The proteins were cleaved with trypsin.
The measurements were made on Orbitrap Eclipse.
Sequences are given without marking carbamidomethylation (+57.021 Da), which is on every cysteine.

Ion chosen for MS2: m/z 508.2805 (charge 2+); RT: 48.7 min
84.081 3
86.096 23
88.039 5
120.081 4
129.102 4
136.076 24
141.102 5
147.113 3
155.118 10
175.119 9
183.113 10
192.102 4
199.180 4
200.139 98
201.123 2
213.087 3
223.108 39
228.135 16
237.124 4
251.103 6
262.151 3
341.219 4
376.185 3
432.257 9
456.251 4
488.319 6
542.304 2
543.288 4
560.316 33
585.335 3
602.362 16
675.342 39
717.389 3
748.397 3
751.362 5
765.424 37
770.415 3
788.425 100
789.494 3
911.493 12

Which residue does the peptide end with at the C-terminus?
R, arginine.

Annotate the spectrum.
y1+ (175.12) | y2+ (262.15) | y4+ (432.26) | y5+ (560.32) | y6+ (675.34) | y7+ (788.43) | b2+ (228.14) | b3+ (341.22) | y5-H2O+ (542.30) | y5-NH3+ (543.29) | y7-H2O+ (770.42) | a2+ (200.14) | internal-LS-H2O (183.11) | internal-LS (201.12) | Imm-L/I (86.10) | Imm-D (88.04)

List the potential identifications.
NILDQGLSR
Certainty: almost certain